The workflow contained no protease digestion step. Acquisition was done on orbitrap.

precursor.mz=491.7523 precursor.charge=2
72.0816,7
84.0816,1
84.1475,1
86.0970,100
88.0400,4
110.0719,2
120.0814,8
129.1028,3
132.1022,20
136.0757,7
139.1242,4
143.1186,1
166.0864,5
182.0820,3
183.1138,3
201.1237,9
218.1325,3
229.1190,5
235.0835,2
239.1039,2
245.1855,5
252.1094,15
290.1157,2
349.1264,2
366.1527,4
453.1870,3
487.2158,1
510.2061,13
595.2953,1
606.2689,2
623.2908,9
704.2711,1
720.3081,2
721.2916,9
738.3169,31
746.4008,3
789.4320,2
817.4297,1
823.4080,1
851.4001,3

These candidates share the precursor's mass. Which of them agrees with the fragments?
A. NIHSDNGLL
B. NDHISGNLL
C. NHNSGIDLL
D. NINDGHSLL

Best fit: C
The matched b and y ions number 4 for A, 4 for B, 9 for C and 4 for D.

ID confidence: 99%
Fragment assignments: 86.0970: imm L/I, 88.0400: imm D, 110.0719: imm H, 132.1022: y1, 201.1237: internal-ID-28, 229.1190: internal-ID, 235.0835: b2-17, 245.1855: y2, 252.1094: b2, 349.1264: b3-17, 366.1527: b3, 453.1870: b4, 510.2061: b5, 595.2953: a6, 606.2689: b6-17, 623.2908: b6, 720.3081: b7-18, 721.2916: b7-17, 738.3169: b7, 823.4080: a8, 851.4001: b8